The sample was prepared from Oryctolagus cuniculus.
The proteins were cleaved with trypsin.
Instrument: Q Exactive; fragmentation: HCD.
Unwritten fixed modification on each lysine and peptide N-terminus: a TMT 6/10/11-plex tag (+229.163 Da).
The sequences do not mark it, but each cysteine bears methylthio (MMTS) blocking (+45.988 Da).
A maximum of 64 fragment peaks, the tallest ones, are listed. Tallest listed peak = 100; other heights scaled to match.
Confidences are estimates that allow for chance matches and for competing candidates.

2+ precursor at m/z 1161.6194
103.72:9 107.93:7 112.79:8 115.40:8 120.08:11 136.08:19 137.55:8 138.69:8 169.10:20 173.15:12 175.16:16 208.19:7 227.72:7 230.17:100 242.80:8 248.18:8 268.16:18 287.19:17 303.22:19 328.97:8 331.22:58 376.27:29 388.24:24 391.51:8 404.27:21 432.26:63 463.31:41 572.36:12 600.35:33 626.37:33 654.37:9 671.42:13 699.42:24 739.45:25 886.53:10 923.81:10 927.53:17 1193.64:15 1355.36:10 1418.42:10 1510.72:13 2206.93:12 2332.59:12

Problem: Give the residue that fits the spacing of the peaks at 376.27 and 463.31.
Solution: The spacing of 87.04 matches serine (S), whose residue mass is 87.03.

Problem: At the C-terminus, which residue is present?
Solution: Lysine (K).

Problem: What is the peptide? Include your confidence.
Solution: TTPAVLDSDGSYFLYSK
Probability: 99%

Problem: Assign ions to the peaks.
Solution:
imm. F 120.08
imm. Y 136.08
internal-PA 169.10
intact tag 230.17
internal-PAV 268.16
a1 303.22
b1 331.22
y1 376.27
a2 404.27
b2 432.26
y2 463.31
a4 572.36
b4 600.35
y3 626.37
a5 671.42
b5 699.42
y4 739.45
y5 886.53
b7 927.53
y8 1193.64
y11 1510.72

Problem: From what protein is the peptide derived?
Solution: Immunoglobulin heavy constant mu (IGHM, G1THZ6), residues 283 to 299.